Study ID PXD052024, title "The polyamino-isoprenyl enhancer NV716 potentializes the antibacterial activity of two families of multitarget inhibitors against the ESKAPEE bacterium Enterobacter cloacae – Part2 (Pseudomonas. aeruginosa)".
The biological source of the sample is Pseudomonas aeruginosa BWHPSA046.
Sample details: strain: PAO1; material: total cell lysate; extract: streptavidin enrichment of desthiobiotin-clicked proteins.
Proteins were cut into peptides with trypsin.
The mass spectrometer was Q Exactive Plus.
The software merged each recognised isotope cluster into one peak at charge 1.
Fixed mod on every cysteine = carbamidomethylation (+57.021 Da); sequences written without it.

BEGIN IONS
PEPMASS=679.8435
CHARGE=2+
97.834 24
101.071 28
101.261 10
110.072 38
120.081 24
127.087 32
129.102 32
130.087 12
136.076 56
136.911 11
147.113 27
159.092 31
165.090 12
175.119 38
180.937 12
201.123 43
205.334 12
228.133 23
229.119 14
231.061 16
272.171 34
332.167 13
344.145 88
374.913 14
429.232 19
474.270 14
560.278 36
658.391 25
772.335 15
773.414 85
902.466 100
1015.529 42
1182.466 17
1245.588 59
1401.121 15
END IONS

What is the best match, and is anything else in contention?
- LN(deam)DLEDALQQAK, 99%

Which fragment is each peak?
Imm-Q at 101.071, y1-H2O at 129.102, y1-NH3 at 130.087, y1 at 147.113, a2 at 201.123, b2 at 229.119, internal-N(deam)D at 231.061, b3 at 344.145, y4 at 474.270, y6 at 658.391, b7 at 772.335, y7 at 773.414, y8 at 902.466, y9 at 1015.529, y11 at 1245.588